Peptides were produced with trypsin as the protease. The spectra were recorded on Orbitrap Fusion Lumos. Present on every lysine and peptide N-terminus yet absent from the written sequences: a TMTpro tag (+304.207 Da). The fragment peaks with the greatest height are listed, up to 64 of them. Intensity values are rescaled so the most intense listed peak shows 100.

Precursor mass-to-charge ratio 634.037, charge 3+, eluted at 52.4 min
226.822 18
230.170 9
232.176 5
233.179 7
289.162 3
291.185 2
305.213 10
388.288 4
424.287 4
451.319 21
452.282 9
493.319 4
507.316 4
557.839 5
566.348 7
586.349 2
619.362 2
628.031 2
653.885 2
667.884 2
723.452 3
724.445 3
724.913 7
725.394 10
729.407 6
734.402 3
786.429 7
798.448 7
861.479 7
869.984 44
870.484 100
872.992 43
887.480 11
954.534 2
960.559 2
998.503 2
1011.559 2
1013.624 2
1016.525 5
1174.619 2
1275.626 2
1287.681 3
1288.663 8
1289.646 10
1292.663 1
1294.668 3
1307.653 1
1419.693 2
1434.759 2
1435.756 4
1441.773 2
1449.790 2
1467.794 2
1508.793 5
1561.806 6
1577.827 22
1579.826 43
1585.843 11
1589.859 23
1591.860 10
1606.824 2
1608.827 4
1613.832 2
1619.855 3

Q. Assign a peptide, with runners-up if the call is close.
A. FKETGYDK
Confidence: 99%

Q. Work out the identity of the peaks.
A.
- y1, 451.319
- y5, 887.480
- whole tag, 305.213
- b7++, 725.394
- b1, 452.282
- y4, 786.429
- y7++, 724.913
- y2, 566.348
- y3, 729.407
- b4++, 557.839
- y6, 1016.525
- b3++, 507.316
- a1, 424.287
- precursor-H2O+++, 628.031
- y6-H2O, 998.503
- b5++, 586.349
- b3, 1013.624
- b6++, 667.884
- b7, 1449.790

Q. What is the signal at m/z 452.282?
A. m/z 452.282 is labelled b1, which refers to the first residue (F), charge 1+.

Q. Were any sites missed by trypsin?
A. 1 in total, after K2.

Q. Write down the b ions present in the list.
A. b1, b3, b4, b5, b6 and b7.